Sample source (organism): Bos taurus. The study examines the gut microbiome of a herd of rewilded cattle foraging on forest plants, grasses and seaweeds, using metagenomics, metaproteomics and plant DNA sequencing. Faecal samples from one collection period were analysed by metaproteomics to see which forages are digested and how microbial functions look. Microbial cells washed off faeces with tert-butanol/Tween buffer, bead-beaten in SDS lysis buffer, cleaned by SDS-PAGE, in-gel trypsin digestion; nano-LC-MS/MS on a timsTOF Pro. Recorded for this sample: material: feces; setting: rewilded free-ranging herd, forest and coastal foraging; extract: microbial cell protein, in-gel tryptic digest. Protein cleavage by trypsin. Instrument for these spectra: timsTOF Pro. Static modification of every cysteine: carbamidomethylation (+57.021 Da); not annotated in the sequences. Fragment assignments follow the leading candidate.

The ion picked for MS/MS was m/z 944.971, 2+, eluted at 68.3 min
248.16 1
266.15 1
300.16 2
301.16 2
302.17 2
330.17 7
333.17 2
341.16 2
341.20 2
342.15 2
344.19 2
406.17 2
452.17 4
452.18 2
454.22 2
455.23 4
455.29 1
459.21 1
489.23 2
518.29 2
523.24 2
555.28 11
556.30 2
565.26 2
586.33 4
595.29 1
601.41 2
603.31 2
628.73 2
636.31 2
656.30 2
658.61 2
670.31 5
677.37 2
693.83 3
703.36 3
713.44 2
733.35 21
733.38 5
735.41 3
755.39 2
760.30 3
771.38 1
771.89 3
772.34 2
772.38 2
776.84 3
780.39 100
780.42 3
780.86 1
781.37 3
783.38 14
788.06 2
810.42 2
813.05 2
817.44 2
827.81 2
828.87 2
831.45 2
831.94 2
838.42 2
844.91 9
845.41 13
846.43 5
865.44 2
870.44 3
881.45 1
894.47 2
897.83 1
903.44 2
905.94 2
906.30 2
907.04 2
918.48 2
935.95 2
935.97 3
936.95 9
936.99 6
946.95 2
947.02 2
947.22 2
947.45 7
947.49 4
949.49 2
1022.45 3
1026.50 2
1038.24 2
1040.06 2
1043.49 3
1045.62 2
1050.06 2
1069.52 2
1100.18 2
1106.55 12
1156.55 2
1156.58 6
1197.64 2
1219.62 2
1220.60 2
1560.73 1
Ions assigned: y2 = 248.16; y6 = 733.35; y7 = 846.43; y9 = 1106.55; y10 = 1219.62; y12++ = 703.36; y14++ = 780.39; y15++ = 844.91; b3 = 330.17; b6 = 555.28; b7 = 670.31; b8 = 783.38; b10 = 1043.49; b11 = 1156.58; y14-H2O++ = 771.38; a3 = 302.17; a8 = 755.39; parent-H2O++ = 935.97; internal DLPY = 489.23; y15++ isotope = 845.41
Best match: SLEPGADLPYLPSDWTK
Assignment confidence: 99%
Not ruled out: none found
Modifications: none | Theoretical neutral mass: 1887.9254 Da | Explained intensity: 55% | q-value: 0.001 | Taxon: Bos taurus | Peptide ends: one end was not made by the enzyme | Order not fixed by the main ion series: S1-L2, P4-G5, P9-Y10, P12-W15, T16-K17